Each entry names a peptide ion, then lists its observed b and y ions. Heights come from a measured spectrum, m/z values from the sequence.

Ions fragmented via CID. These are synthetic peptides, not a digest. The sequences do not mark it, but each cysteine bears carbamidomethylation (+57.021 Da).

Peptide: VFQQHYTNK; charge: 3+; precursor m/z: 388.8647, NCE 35
247.144	100	b2
331.666	20	y5^2+
362.203	10	y3
395.696	10	y6^2+
459.725	330	y7^2+
525.267	40	y4
533.259	999	y8^2+
662.326	10	y5

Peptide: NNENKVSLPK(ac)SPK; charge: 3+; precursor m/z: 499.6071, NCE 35
229.093	40	b2
244.166	20	y2
299.682	480	y5^2+
331.198	30	y3
350.175	30	b6^2+
356.224	60	y6^2+
358.136	30	b3
393.691	60	b7^2+
399.740	40	y7^2+
449.274	20	y8^2+
450.233	290	b8^2+
472.179	40	b4
570.343	110	y10^2+
583.812	30	b10^2+
598.356	999	y5
600.274	50	b5
627.328	20	b11^2+
634.864	260	y11^2+
691.886	60	y12^2+
699.342	50	b6
711.440	60	y6
786.374	70	b7
798.472	90	y7
899.458	110	b8

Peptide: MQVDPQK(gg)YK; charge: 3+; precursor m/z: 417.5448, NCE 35
147.113	10	y1
260.106	140	b2
276.661	10	y3^2+
310.176	150	y2
340.690	20	y4^2+
359.175	30	b3
389.216	999	y5^2+
446.730	20	y6^2+
471.229	50	b7^2+
474.202	500	b4
496.264	130	y7^2+
552.314	290	y3
560.293	70	y8^2+
571.254	10	b5
699.313	20	b6

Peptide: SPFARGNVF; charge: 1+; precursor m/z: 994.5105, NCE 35
332.160	100	b3
403.198	210	b4
559.299	739	b5
592.320	140	y5
616.320	130	b6
663.357	360	y6
730.363	310	b7
810.426	400	y7
829.432	999	b8
907.478	230	y8

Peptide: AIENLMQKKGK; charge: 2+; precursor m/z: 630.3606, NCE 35
185.128	130	b2
204.134	160	y2
294.695	10	y5^2+
314.171	450	b3
332.229	150	y3
416.757	130	y7^2+
428.214	70	b4
460.324	20	y4
464.750	60	b8^2+
473.779	659	y8^2+
528.797	739	b9^2+
538.300	999	y9^2+
541.298	40	b5
557.308	200	b10^2+
588.383	60	y5
594.842	370	y10^2+
672.339	10	b6
719.423	30	y6
800.397	40	b7
832.507	60	y7
928.492	290	b8
946.550	549	y8
1056.587	210	b9
1075.593	430	y9
1113.609	240	b10

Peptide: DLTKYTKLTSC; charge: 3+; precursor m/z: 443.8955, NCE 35
179.048	90	y1
229.118	80	b2
266.081	50	y2
330.166	20	b3
367.128	10	y3
480.212	20	y4
482.279	20	b8^2+
500.760	10	y8^2+
532.803	40	b9^2+
551.284	999	y9^2+
576.319	130	b10^2+
608.307	30	y5
722.372	30	b6

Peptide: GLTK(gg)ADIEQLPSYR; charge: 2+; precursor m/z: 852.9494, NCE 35
338.182	10	y2
425.214	20	y3
514.298	40	b4
522.267	999	y4
585.336	70	b5
635.351	230	y5
700.362	70	b6
717.373	80	y11^2+
763.410	160	y6
767.897	180	y12^2+
813.446	160	b7
824.439	40	y13^2+
892.452	280	y7
942.489	80	b8
1005.536	150	y8
1070.548	100	b9
1120.563	250	y9
1183.632	569	b10
1191.600	230	y10
1280.684	20	b11
1433.738	10	y11
1530.780	30	b13

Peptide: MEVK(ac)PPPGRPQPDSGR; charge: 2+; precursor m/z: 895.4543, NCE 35
261.090	10	b2
319.172	539	y3
360.159	30	b3
434.199	20	y4
439.726	10	b8^2+
485.247	10	y9^2+
530.264	30	b4
531.252	70	y5
582.299	30	y11^2+
627.317	20	b5
630.826	440	y12^2+
659.311	40	y6
678.858	20	b12^2+
715.879	70	y13^2+
724.370	20	b6
736.372	20	b13^2+
756.363	270	y7
765.413	649	y14^2+
821.423	30	b7
829.934	70	y15^2+
878.444	250	b8
1034.545	130	b9
1066.539	20	y10
1131.598	20	b10
1163.592	50	y11
1259.656	50	b11
1260.644	100	y12
1430.750	20	y13
1471.736	999	b13
1615.790	40	b15